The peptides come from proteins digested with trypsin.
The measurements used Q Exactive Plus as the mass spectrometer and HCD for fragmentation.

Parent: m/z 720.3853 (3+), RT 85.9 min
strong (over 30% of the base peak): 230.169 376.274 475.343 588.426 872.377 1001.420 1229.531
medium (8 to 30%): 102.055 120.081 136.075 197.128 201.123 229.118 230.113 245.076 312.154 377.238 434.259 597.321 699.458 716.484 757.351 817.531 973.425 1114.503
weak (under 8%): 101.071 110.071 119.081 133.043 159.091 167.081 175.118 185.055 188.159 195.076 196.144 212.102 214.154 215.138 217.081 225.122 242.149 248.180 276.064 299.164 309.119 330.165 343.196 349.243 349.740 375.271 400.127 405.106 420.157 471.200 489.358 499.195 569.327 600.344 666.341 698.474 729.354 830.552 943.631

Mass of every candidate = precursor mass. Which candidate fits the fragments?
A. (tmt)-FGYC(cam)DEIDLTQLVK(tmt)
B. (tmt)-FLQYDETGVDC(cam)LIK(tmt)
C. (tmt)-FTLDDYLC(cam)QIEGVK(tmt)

It is A, (tmt)-FGYC(cam)DEIDLTQLVK(tmt). Matched ions (b and y): 13 for A, 3 for B and 3 for C.

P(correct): 0.99
Fragment ions: y1 at 376.274, y2 at 475.343, whole tag at 230.169, b6 at 1001.420, y3 at 588.426, b5 at 872.377, b8 at 1229.531, b3 at 597.321, Imm-Y at 136.075, internal DE at 245.076, internal ID-CO at 201.123, b4 at 757.351, internal TQ at 230.113, y4 at 716.484, internal ID at 229.118, b2 at 434.259, Imm-E at 102.055, internal DLT-H2O at 312.154, Imm-F at 120.081, internal LT-H2O at 197.128, y5 at 817.531, y4-NH3 at 699.458, b1 at 377.238, b7 at 1114.503, a6 at 973.425, Imm-C(cam) at 133.043, a3 at 569.327, Imm-Q at 101.071, internal C(cam)D at 276.064, internal LT at 215.138, internal QL-CO at 214.154, internal DLT at 330.165, a4 at 729.354, internal LTQ at 343.196, internal C(cam)DE at 405.106, y4-H2O at 698.474, internal TQ-H2O at 212.102, internal DE-CO at 217.081, internal QL at 242.149, a1 at 349.243